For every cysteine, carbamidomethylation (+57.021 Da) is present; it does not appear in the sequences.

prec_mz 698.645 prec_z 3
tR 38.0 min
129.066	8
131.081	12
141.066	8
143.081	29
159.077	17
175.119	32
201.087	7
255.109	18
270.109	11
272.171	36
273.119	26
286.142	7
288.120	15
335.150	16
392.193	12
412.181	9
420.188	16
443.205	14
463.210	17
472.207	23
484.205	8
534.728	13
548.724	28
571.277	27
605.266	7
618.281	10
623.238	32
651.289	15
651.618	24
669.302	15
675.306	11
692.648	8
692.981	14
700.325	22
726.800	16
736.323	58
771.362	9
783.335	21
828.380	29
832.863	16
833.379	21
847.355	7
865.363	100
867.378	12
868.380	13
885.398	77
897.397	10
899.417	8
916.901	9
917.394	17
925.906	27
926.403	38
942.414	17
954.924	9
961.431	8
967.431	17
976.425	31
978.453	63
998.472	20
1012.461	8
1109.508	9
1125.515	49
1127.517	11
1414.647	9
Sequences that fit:
  AATGEVISAEELGGAEVHCR, carrying a calcium ion in place of two protons (+37.947 Da) at an undetermined site 90%
Fragment ions:
175.12 → y1 +R
335.15 → y2 +C
472.21 → y3 +H
571.28 → y4 +V
286.14 → y4 2+
700.33 → y5 +E
771.36 → y6 +A
828.38 → y7 +G
885.40 → y8 +G
443.21 → y8 2+
998.47 → y9 +L
1127.52 → y10 +E
726.80 → y13 2+ +SAE[+37.9469]
783.34 → y14 2+ +I
832.86 → y15 2+ +V
897.40 → y16 2+ +E
925.91 → y17 2+ +G
976.43 → y18 2+ +T
651.29 → y18 3+
143.08 → b2 +AA
867.38 → y8-H2O
868.38 → y8-NH3
1109.51 → y10-H2O
916.90 → y17-H2O 2+
917.39 → y17-NH3 2+
967.43 → y18-H2O 2+
412.18 → b5-H2O
692.65 → precursor-H2O 3+
692.98 → precursor-NH3 3+
129.07 → int GA
131.08 → int TG-CO
141.07 → int TG-H2O
159.08 → int TG
201.09 → int AE
270.11 → int TGE-H2O
288.12 → int TGE
651.62 → y18 3+ iso1
926.40 → y17 2+ iso1

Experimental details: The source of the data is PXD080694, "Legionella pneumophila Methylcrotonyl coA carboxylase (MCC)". The study covers Legionella pneumophila subsp. pneumophila and Legionella pneumophila subsp. pneumophila str. Philadelphia 1. Experimental condition: strain: Philadelphia 1 (ATCC 33152); extract: StrepXT affinity purification, SDS-PAGE gel band. Proteolysis was carried out with trypsin. MS instrument: Orbitrap Exploris 240.